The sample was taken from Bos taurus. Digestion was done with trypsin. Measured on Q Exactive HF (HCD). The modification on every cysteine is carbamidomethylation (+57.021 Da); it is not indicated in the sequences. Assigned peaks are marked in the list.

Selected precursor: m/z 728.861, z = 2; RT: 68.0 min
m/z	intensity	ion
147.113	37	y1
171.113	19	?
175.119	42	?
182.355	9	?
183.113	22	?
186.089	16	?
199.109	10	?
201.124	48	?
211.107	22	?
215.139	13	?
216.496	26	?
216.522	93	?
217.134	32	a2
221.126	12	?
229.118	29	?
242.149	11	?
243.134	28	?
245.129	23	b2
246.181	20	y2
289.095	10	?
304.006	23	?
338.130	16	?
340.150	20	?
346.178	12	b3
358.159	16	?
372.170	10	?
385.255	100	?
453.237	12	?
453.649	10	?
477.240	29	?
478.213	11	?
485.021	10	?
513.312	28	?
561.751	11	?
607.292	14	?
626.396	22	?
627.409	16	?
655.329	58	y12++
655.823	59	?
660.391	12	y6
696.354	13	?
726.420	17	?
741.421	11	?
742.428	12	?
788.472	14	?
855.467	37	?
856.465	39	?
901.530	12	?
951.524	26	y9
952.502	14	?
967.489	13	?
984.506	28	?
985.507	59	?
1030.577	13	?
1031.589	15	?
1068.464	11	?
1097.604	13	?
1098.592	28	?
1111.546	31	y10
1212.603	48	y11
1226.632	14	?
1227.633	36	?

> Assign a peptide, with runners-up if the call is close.
FPTCGAYTALEVK [0.99]
Probable co-eluting peptide: EVELENDLQPLR, 2+, precursor 727.88. Ions: y1 175.119, b2 229.118, b3 358.159, y3 385.255, y4 513.312, y5 626.396, y6 741.421, y7 855.467, y8 984.506, y10 1226.632